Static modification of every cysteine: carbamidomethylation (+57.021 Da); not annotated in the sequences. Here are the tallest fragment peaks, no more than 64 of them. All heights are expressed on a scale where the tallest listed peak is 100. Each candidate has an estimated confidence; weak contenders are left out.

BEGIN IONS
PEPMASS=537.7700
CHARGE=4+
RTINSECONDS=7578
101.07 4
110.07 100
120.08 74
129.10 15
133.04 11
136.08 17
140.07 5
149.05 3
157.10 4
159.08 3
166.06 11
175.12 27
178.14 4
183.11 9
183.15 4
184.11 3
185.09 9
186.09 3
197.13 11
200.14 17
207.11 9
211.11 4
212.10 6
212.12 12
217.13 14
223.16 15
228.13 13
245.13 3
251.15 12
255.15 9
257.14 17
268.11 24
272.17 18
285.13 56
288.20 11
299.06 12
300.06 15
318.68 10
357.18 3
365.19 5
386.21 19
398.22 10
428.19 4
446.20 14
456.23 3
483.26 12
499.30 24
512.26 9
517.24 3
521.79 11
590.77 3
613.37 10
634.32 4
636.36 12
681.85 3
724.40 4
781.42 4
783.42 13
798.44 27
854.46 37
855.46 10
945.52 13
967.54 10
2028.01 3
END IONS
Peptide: FHINLCSGNHIAFHLNPR via the M+1 peak [about even] or FHINLCSGN(+0.98)HIAFHLNPR [less likely] or FHIN(+0.98)LCSGNHIAFHLNPR [less likely]
Protein match: Galectin-9 (LGALS9, O00182)
Residues: 254-271
Protein's organism: Homo sapiens
What each peak is under the best match:
H immonium: 110.07
F immonium: 120.08
b(2): 285.13
y(7): 854.46
y(1): 175.12
y(4): 499.30
y(3): 386.21
y(2): 272.17
internal IN-CO: 200.14
a(2): 257.14
internal HI-CO: 223.16
internal IN: 228.13
y(6): 783.42
y(5): 636.36
internal HI: 251.15
C(cam) immonium: 133.04
b(3): 398.22
y(8): 967.54
y(5)²⁺: 318.68
y(2)-NH3: 255.15
b(4): 512.26
internal NP: 212.10
internal HIN: 365.19
b(7)-NH3²⁺: 428.19
y(12)²⁺: 681.85
internal NP-CO: 184.11
b(10)²⁺: 590.77

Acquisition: Sample origin: Homo sapiens. The sample: material: peripheral blood mononuclear cells; treatment: untreated control; extract: cytoplasmic proteins; method: LC-MS/MS, Q Exactive. The digestion used trypsin. Ions fragmented via HCD.